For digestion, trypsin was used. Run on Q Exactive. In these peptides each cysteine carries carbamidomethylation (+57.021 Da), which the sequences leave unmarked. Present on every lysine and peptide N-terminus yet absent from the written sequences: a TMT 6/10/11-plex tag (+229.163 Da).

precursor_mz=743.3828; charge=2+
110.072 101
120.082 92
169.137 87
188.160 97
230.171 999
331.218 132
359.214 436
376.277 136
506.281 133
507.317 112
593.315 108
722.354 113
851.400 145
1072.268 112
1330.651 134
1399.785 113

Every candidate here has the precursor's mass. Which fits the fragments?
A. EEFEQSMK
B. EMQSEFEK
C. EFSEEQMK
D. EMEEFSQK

C, peptide EFSEEQMK.

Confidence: 99%
Interpreted peaks:
230.171,whole tag
359.214,b1
851.400,b5
376.277,y1
506.281,b2
331.218,a1
722.354,b4
507.317,y2
593.315,b3
120.082,immonium F